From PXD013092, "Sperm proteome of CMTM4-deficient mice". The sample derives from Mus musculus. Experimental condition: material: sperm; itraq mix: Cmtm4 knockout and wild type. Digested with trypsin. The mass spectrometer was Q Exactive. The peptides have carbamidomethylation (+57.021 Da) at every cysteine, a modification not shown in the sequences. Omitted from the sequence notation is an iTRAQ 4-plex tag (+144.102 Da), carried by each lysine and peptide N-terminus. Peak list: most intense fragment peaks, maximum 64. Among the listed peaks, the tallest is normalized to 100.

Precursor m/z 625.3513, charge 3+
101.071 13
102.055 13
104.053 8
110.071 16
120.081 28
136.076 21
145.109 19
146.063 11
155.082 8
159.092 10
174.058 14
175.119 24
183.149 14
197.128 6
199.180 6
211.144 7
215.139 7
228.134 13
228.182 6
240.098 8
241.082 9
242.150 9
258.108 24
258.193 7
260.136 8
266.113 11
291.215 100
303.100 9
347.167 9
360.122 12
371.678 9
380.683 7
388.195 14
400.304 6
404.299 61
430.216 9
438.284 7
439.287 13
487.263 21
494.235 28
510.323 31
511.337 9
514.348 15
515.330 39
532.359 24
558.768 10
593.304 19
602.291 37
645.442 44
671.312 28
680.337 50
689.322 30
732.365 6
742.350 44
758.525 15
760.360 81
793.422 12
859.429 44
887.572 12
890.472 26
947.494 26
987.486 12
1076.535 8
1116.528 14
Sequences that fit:
1. DQVDSAVQELLQLK (prob. 0.99)
Mods: only the fixed ones
Chemical formula: C76[13C]6H140N20[15N]2O27
Error: -4.2 ppm
Share of listed intensity explained: 59%
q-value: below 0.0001
Organism: Mus musculus
Precursor neutral mass: 1873.032 Da
Stretches of unproven order: none
What each peak is: 101.071 is imm(Q) | 102.055 is imm(E) | 145.109 is intact tag | 228.134 is int(QV) | 240.098 is int(QE-H2O) | 242.150 is int(LQ) | 258.108 is int(QE) | 260.136 is b1 | 291.215 is y1 | 388.195 is b2 | 404.299 is y2 | 487.263 is b3 | 514.348 is y3-H2O | 515.330 is y3-NH3 | 532.359 is y3 | 602.291 is b4 | 645.442 is y4 | 671.312 is b5-H2O | 689.322 is b5 | 732.365 is a6 | 742.350 is b6-H2O | 758.525 is y5 | 760.360 is b6 | 859.429 is b7 | 887.572 is y6 | 987.486 is b8 | 1116.528 is b9